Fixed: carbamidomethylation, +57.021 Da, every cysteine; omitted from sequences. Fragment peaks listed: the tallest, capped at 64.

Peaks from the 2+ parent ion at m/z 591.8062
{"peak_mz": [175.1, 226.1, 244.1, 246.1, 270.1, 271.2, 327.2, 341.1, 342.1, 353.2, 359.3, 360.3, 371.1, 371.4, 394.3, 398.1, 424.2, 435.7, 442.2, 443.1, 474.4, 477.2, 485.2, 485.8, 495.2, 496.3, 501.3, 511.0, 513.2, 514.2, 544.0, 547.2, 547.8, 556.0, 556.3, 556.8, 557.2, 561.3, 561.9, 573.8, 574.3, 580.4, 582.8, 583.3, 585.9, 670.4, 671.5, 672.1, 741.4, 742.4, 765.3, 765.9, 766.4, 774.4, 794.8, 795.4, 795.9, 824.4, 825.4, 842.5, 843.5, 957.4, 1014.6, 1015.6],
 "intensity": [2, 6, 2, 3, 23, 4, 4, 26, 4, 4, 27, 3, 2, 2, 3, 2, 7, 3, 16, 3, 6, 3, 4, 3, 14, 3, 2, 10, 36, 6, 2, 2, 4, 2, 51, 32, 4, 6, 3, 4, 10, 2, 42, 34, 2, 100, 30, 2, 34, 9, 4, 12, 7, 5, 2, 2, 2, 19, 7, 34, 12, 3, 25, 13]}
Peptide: APGDTAPVDLAR
Probability correct: 0.99
Modifications: none
Chemical formula: C50H83N15O18
Matched intensity: 71%
Bond coverage: 10 of 11
Measured neutral mass: 1181.598 Da
Residues the ladder does not order: P7-V8
Annotated peaks:
y1	175.1
b3	226.1
y2	246.1
b4	341.1
y3	359.3
y3 13C	360.3
b5-18	424.2
b5	442.2
b5 13C	443.1
y4	474.4
a6	485.2
b6-18	495.2
b6-18 13C	496.3
b6	513.2
b6 13C	514.2
y11^2	556.3
parent-18^2	582.8
y6	670.4
y6 13C	671.5
y7	741.4
y7 13C	742.4
b9	824.4
b9 13C	825.4
y8	842.5
y8 13C	843.5
y10	1014.6
y10 13C	1015.6

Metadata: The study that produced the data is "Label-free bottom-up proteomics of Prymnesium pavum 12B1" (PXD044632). The sample comes from Prymnesium parvum. Sample conditions: strain: 12B1; material: lyophilized cell pellet; extract: tryptic peptides (urea/SDS lysate). Proteins were digested with trypsin. Instrument: Orbitrap Fusion (fragmentation by CID). The fragment scans are low resolution (about ±0.5 m/z).